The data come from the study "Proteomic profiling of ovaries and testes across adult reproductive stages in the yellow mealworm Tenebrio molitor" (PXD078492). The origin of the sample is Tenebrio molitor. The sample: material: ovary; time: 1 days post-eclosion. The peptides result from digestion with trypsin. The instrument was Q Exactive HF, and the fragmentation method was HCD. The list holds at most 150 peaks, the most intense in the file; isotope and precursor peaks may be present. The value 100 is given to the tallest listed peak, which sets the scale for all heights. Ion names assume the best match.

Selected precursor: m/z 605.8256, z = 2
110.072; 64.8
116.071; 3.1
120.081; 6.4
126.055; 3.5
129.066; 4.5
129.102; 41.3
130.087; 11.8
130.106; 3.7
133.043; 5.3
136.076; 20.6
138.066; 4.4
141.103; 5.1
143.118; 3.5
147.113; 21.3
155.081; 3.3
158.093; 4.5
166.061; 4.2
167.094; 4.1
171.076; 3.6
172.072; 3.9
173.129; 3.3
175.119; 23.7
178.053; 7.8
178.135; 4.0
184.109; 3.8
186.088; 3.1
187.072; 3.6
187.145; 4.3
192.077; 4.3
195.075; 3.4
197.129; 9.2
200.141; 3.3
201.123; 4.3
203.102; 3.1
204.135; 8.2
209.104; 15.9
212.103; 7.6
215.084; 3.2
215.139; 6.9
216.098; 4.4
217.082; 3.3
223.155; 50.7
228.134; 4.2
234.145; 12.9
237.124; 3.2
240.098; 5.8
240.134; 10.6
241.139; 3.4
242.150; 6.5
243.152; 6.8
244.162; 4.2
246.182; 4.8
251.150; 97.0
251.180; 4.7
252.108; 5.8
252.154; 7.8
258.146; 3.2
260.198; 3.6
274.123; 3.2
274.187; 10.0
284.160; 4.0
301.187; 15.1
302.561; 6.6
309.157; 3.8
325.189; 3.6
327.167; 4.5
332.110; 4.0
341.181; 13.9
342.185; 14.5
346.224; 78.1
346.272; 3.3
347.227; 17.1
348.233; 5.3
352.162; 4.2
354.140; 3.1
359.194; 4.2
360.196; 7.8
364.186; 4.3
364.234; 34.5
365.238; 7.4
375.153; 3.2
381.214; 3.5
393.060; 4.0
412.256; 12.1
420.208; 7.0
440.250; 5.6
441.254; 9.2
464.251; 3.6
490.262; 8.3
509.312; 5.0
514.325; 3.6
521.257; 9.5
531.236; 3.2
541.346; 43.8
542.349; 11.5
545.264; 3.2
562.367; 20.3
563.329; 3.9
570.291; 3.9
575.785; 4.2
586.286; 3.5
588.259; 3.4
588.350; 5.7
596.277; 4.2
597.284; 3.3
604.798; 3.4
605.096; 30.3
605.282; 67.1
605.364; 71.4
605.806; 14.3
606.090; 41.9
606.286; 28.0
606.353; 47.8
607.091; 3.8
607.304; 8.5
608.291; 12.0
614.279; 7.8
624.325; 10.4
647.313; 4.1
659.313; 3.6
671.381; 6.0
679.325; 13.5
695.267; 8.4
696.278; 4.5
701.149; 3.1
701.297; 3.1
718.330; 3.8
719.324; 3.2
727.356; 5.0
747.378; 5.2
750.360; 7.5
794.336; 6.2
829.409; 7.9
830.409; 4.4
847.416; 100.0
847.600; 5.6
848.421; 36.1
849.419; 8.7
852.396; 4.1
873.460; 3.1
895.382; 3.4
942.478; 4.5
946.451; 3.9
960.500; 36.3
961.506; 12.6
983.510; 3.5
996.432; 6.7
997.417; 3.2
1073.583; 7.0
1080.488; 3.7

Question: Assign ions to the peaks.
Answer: y1 +K = 147.11 | y2 +S = 234.15 | y4 +GE = 420.21 | y5 +T = 521.26 | y6 +S = 608.29 | y7 +A = 679.33 | y8 +A = 750.36 | y9 +P = 847.42 | y10 +I = 960.50 | y11 +L = 1073.58 | b2 +HL = 251.15 | b3 +I = 364.23 | y1-H2O = 129.10 | y1-NH3 = 130.09 | y9-H2O = 829.41 | b3-H2O = 346.22 | a2 = 223.16 | internal GE = 187.07 | internal ES = 217.08 | internal PAA = 240.13 | internal PAAS = 327.17 | internal STGE = 375.15 | imm(H) = 110.07 | y1-H2O 13C = 130.11 | internal PAA 13C = 241.14 | b2 13C = 252.15 | b3-H2O 13C = 347.23 | b3-H2O 13C2 = 348.23 | b3 13C = 365.24 | y9-H2O 13C = 830.41 | y9 13C = 848.42 | y9 13C2 = 849.42 | y10 13C = 961.51

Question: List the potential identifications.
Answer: HLIPAASTGESK [0.99]

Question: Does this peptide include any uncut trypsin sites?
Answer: Count: 0.

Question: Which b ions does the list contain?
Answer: b2 and b3.

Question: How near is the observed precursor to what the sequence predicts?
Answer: +1.1 ppm, based on a calculated m/z of 605.8250.

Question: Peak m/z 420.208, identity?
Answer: m/z 420.208 is labelled y4, which refers to the last 4 residues (GESK), charge 1+.